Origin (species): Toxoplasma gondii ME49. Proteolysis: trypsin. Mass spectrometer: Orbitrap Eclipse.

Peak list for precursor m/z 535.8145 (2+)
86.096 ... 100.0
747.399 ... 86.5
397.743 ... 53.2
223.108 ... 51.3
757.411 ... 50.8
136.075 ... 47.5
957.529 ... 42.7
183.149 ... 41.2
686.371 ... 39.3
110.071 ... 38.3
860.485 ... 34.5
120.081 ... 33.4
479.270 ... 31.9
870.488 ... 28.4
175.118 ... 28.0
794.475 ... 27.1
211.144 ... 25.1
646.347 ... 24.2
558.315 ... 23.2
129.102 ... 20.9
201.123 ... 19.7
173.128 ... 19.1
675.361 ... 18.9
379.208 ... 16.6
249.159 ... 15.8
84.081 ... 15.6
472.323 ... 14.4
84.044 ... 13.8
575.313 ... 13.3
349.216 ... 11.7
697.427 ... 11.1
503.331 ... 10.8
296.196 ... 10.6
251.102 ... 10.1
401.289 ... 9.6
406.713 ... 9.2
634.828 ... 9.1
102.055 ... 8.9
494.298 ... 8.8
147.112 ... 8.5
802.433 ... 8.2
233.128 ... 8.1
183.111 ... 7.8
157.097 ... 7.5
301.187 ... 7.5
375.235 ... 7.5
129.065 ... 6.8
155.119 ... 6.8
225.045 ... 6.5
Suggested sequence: LPITASLEAR 0.99
Theoretical neutral mass: 1069.6132 Da
Matched intensity: 39%
Backbone bonds with an ion: 6 of 9
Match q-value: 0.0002
Protein: Transmembrane protein (TGME49_268780, S8F0W9)
Protein's organism: Toxoplasma gondii
Measured neutral mass: 1069.614 Da
Order taken from the database: S6-A9
Marked peaks: {"175.118": "y1 +R", "575.313": "y5", "646.347": "y6 +A", "747.399": "y7 +T", "860.485": "y8 +I", "957.529": "y9 +P", "479.270": "y9 2+", "211.144": "b2 +LP", "183.149": "a2", "84.044": "immonium E-H2O", "86.096": "immonium L/I", "102.055": "immonium E"}